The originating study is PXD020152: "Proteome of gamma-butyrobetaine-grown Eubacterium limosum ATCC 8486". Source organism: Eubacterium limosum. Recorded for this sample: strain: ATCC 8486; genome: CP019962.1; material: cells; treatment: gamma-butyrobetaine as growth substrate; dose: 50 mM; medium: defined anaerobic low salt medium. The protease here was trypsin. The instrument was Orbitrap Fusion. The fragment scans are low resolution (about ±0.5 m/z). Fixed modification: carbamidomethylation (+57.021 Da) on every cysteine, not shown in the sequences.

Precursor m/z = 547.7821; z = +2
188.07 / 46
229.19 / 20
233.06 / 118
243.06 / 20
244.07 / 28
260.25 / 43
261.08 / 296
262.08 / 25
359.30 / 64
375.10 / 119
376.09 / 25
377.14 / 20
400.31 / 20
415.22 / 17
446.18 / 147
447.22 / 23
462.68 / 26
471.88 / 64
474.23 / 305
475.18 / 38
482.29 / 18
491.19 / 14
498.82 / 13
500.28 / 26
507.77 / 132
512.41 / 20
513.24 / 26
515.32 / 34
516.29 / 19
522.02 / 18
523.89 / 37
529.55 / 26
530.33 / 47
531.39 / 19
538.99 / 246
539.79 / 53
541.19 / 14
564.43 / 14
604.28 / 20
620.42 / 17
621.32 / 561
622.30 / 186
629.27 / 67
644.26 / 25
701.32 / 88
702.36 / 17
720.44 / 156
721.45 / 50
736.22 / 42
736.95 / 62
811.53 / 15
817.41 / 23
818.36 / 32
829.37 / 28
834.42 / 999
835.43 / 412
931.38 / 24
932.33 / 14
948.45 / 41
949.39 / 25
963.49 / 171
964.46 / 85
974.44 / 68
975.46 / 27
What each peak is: y2 (260.25), y3 (359.30), y5 (621.32), y6 (720.44), y7 (834.42), y8 (963.49), b2 (261.08), b3 (375.10), b6 (736.22), b8 (948.45), b2-NH3 (244.07), b7-NH3 (818.36), b8-NH3 (931.38), a2 (233.06), a4 (446.18), y4 or b4 (474.23), precursor-H2O²⁺ (538.99), b3 isotope (376.09), y5 isotope (622.30), y6 isotope (721.45), b8-NH3 isotope (932.33), b8 isotope (949.39), y8 isotope (964.46)
Best hit: MENVFDVLK (99%)
Chemical formula: C49H79N11O15S
Monoisotopic mass: 1093.5478 Da
Mass error: +1.7 ppm
Explained intensity: 69%
Backbone bonds with an ion: 7 of 8
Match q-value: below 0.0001
From protein: Tyrosine--tRNA ligase (tyrS, A0ABT5USK4)
Species: Eubacterium limosum
Neutral mass: 1093.550 Da